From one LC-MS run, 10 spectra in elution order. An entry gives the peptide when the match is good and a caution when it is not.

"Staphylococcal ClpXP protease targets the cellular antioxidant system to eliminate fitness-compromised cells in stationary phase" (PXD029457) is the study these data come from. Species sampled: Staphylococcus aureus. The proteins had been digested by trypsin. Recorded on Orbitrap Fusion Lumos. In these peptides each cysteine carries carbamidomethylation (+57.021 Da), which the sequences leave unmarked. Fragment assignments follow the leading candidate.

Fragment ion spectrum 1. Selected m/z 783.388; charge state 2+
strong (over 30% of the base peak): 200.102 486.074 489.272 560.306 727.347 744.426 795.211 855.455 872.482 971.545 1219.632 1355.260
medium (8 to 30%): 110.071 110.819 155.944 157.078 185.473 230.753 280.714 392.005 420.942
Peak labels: 560.306 -> y5; 744.426 -> y7; 872.482 -> y8; 971.545 -> y9; 1219.632 -> y11; 200.102 -> b2; 855.455 -> y8-NH3
Best candidate: AQM[+15.9949]TM[+15.9949]VQAINDALK
Estimated probability: 0.90
Mods: oxidation on M3 and oxidation on M5
Chemical formula: C64H112N18O23S2
Order not fixed by the main ion series: A1-Q2, T4-M5, A8-I9, N10-K14

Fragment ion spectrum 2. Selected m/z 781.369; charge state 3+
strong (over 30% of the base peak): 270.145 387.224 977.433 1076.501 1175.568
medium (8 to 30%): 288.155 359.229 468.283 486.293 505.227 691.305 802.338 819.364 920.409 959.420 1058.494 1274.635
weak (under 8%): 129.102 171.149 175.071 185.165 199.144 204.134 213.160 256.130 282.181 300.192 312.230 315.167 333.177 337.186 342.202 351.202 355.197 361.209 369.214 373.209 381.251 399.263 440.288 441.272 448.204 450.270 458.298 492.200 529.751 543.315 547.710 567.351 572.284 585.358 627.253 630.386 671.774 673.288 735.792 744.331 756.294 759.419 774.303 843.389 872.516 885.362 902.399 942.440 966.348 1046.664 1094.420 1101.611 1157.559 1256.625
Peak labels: 361.209 -> y3; 630.386 -> y6; 759.419 -> y7; 872.516 -> y8; 1101.611 -> y10; 966.348 -> b9; 1094.420 -> b10; 547.710 -> b10++; 671.774 -> b12++; 735.792 -> b13++; 885.362 -> b16++; 129.102 -> y1-H2O; 175.071 -> a2
Best candidate: DSDDATHSHQFTQIEGLVVDK
Estimated probability: 0.90
Mods: none
Chemical formula: C99H152N28O38
Order not fixed by the main ion series: D1-H9, L17-V18, V19-K21
Apparently also in the isolation window: SSIVVVGTQWGDEGK (2+, m/z 781.40): 204.134 -> y2; 288.155 -> b3; 333.177 -> y3; 387.224 -> b4; 448.204 -> y4; 486.293 -> b5; 505.227 -> y5; 585.358 -> b6; 691.305 -> y6; 819.364 -> y7; 920.409 -> y8; 977.433 -> y9; 1076.501 -> y10; 1175.568 -> y11; 1274.635 -> y12

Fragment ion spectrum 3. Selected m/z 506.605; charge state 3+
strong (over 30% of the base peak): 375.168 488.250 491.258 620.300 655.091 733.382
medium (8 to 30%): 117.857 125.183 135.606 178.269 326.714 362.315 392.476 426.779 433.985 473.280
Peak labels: 491.258 -> y4; 620.300 -> y5; 733.382 -> y6; 375.168 -> b3; 488.250 -> b4
Best candidate: M[+15.9949]NLIPTVIETTNR
Estimated probability: 0.90
Mods: oxidation on M1
Chemical formula: C64H112N18O22S
Source protein: ATP-dependent Clp protease proteolytic subunit (clpP, P63785)
Order not fixed by the main ion series: M1-L3, P5-V7, T10-R13

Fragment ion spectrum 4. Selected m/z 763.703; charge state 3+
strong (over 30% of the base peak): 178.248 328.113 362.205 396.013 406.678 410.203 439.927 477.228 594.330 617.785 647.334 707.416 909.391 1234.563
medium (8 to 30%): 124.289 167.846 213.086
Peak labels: 362.205 -> y3; 477.228 -> y4; 647.334 -> y6; 909.391 -> y8; 1234.563 -> y11; 617.785 -> y11++; 410.203 -> b5-NH3; 594.330 -> b7-NH3; 707.416 -> b8-NH3; 213.086 -> DP internal; 328.113 -> DPD internal
Best candidate: GAANLALISEDPDLM[+15.9949]DGIDSQK
Estimated probability: 0.60

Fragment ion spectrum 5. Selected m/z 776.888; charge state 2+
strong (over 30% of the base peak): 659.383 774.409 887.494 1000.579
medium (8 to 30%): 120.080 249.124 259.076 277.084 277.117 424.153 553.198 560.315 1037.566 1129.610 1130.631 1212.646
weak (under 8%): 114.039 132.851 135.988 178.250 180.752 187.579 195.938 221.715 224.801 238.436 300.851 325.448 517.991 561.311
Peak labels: 560.315 -> y5; 659.383 -> y6; 774.409 -> y7; 887.494 -> y8; 1000.579 -> y9; 1129.610 -> y10; 277.117 -> b2; 424.153 -> b3; 553.198 -> b4; 249.124 -> a2; 259.076 -> EM[+15.9949]-H2O internal; 277.084 -> EM[+15.9949] internal; 120.080 -> imm. F
Best candidate: FEM[+15.9949]ELIDVSQLGR
Estimated probability: 0.99
Mods: oxidation on M3
Chemical formula: C67H109N17O23S
Source protein: Aspartate--tRNA ligase (aspS, P67014)
Order not fixed by the main ion series: F1-E2, S9-R13

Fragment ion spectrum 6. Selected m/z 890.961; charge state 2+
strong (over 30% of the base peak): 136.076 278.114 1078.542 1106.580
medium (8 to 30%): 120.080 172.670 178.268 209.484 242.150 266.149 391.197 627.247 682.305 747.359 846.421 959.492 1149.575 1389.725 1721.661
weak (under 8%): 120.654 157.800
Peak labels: 682.305 -> y6; 1078.542 -> y10; 1149.575 -> y11; 278.114 -> b2; 391.197 -> b3; 242.150 -> IQ internal; 120.080 -> imm. F; 136.076 -> imm. Y
Best candidate: YNIQIAPLSVTFDDGK
Estimated probability: 0.90
Mods: none
Chemical formula: C81H125N19O26
Order not fixed by the main ion series: Y1-N2, Q4-I5, P7-V10, T11-K16

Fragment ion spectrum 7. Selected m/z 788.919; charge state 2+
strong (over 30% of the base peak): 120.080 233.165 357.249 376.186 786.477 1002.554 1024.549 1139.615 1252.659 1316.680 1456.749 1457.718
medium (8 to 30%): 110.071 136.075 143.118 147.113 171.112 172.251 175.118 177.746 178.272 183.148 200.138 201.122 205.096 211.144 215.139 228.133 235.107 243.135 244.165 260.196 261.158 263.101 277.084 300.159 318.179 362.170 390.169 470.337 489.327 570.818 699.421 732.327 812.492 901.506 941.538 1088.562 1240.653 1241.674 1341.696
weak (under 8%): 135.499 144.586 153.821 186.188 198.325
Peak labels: 147.113 -> y1; 260.196 -> y2; 357.249 -> y3; 470.337 -> y4; 812.492 -> y7; 941.538 -> y8; 1088.562 -> y9; 1316.680 -> y11; 261.158 -> b2; 376.186 -> b3; 233.165 -> a2; 390.169 -> IM[+15.9949]E internal; 120.080 -> imm. F
Best candidate: FIDIM[+15.9949]ELNDIPLK
Estimated probability: 0.99
Mods: oxidation on M5
Chemical formula: C72H117N15O22S
Order not fixed by the main ion series: F1-I2, L7-D9

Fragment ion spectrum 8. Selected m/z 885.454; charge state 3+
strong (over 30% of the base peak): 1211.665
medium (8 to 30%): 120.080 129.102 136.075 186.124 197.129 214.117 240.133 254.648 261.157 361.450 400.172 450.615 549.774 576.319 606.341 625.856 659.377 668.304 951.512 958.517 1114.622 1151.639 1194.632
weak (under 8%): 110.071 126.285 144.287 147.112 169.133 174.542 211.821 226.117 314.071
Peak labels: 147.112 -> y1; 261.157 -> y2; 659.377 -> y6; 958.517 -> y9; 1114.622 -> y11; 1211.665 -> y12; 606.341 -> y12++; 214.117 -> b2; 129.102 -> y1-H2O; 1194.632 -> y12-NH3; 186.124 -> a2; 226.117 -> PQ internal; 668.304 -> PQDVNN internal; 120.080 -> imm. F
Best candidate: NVSFTNPQDVNNIPGVGLEGLIDNK
Estimated probability: 0.90
Mods: none
Chemical formula: C115H184N32O40
Order not fixed by the main ion series: N1-V2, S3-I13, G15-V16, G17-E19, G20-D23

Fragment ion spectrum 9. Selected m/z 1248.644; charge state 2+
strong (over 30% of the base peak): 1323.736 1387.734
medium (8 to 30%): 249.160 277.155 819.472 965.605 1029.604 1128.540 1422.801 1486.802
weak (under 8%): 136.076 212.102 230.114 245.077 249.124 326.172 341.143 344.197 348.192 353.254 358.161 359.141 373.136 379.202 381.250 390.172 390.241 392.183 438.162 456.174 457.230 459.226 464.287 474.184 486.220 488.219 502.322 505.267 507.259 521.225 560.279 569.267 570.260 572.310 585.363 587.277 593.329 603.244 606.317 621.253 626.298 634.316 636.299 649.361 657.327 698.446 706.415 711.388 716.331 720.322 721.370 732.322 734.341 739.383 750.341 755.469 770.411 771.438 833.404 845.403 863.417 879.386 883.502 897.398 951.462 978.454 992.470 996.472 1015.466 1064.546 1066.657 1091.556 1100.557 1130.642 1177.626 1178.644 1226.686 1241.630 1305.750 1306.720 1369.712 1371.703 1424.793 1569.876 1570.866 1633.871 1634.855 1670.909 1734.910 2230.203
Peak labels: 502.322 -> y4; 649.361 -> y5; 819.472 -> y7; 1029.604 -> y9; 1130.642 -> y10; 1387.734 -> y12; 1486.802 -> y13; 1633.871 -> y14; 1734.910 -> y15; 277.155 -> b2; 390.241 -> b3; 505.267 -> b4; 634.316 -> b5; 863.417 -> b7; 585.363 -> y5-CH4SO; 698.446 -> y6-CH4SO; 755.469 -> y7-CH4SO; 965.605 -> y9-CH4SO; 1066.657 -> y10-CH4SO; 1226.686 -> y11-CH4SO; 1323.736 -> y12-CH4SO; 1422.801 -> y13-CH4SO; 1569.876 -> y14-CH4SO; 845.403 -> b7-H2O; 992.470 -> b8-H2O; 249.160 -> a2; 606.317 -> a5; 344.197 -> FVP internal; 348.192 -> TFV internal; 358.161 -> IDE internal; 359.141 -> PCT internal; 373.136 -> DEQ internal; 381.250 -> PLGI internal; 390.172 -> IM[+15.9949]E internal; 392.183 -> YID internal; 474.184 -> DEQT internal; 486.220 -> IDEQ internal; 521.225 -> YIDE internal; 626.298 -> PCTPLG internal; 657.327 -> PLGIM[+15.9949]E internal; 136.076 -> imm. Y; 1570.866 -> y14-CH4SO isotope
Best candidate: LYIDEQTFVPCTPLGIM[+15.9949]EILK
Estimated probability: 0.99
Mods: oxidation on M17
Chemical formula: C114H182N24O34S2
Source protein: Bifunctional protein FolD (folD, Q99V34)
Order not fixed by the main ion series: L1-Y2, P10-C11, P13-L14, G15-I16, E18-K21

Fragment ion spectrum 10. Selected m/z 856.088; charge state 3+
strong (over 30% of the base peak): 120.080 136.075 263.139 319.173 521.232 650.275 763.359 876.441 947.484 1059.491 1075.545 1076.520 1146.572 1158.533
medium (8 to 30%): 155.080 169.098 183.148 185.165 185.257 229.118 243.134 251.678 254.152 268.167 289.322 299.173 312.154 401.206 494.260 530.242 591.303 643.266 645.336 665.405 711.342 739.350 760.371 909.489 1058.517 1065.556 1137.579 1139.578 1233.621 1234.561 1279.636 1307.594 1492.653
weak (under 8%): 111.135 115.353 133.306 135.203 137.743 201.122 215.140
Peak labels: 319.173 -> y3; 521.232 -> y5; 650.275 -> y6; 763.359 -> y7; 876.441 -> y8; 947.484 -> y9; 1075.545 -> y10; 1146.572 -> y11; 299.173 -> b3; 643.266 -> b6; 1307.594 -> b12; 1058.517 -> y10-NH3; 1158.533 -> b11-H2O; 201.122 -> DI-CO internal; 215.140 -> LE-CO internal; 229.118 -> DI internal; 243.134 -> LE internal; 136.075 -> imm. Y
Best candidate: IGQDNDIYASVMIAQAILESDSGR
Estimated probability: 0.90
Mods: none
Chemical formula: C108H176N30O40S
Order not fixed by the main ion series: I1-Q3, D4-D6, I7-M12, S20-D21, S22-R24